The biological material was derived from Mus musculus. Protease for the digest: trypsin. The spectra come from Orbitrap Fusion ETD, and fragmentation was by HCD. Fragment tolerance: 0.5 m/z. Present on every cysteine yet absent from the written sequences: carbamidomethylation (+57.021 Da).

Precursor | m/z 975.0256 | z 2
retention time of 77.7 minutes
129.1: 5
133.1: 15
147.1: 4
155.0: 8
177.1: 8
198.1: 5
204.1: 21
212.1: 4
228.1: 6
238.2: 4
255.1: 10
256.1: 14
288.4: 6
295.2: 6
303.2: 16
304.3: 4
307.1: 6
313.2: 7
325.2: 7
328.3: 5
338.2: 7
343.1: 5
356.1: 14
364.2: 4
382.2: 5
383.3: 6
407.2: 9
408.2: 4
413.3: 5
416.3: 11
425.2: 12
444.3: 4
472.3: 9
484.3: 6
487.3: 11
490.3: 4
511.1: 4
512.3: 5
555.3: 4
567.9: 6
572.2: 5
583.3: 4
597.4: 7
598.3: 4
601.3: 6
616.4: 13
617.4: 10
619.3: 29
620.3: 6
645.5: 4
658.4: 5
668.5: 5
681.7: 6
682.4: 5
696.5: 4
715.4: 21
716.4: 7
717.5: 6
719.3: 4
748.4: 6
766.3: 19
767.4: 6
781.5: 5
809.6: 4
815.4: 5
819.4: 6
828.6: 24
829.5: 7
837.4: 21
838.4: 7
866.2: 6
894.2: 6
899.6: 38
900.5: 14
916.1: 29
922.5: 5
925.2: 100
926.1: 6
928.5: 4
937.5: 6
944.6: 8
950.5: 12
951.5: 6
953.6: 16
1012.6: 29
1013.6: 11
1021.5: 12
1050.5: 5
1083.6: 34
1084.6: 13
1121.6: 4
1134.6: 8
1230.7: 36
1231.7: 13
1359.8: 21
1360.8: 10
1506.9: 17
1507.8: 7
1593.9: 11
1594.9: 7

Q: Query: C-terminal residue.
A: Residue: lysine (K).

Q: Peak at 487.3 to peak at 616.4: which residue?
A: That is a gap of 129.1, so it matches glutamate (E) (residue mass 129.0).

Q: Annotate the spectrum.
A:
y1+: 147.1
y2+: 204.1
y3+: 303.2
y4+: 416.3
y5+: 487.3
y6+: 616.4
y7+: 715.4
y8+: 828.6
y9+: 899.6
y10+: 1012.6
y11+: 1083.6
y12+: 1230.7
y13+: 1359.8
y14+: 1506.9
y15+: 1593.9
y18++: 925.2
b2+: 198.1
b3+: 255.1
b4+: 356.1
b7+: 719.3
b9+: 937.5
b10+: 1050.5
b11+: 1121.6
y1-H2O+: 129.1
y18-H2O++: 916.1
b4-H2O+: 338.2
b5-H2O+: 425.2
b6-H2O+: 572.2
y7+ iso1: 716.4
y8+ iso1: 829.5
y9+ iso1: 900.5
y10+ iso1: 1013.6
y11+ iso1: 1084.6
y12+ iso1: 1231.7
y13+ iso1: 1360.8
y14+ iso1: 1507.8
y15+ iso1: 1594.9

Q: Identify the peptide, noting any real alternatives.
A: (carb)-GPGTSFEFALAIVEALVGK
Posterior probability: 85%
Runners-up: another sequence or form (prob. 15%)

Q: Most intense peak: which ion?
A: The peak at m/z 925.2 is y18++: the last 18 residues (PGTSFEFALAIVEALVGK), charge 2+.

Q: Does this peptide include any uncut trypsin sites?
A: No, none.

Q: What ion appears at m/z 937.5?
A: At m/z 937.5 the ion is b9+, which denotes the first 9 residues (GPGTSFEFA), charge 1+.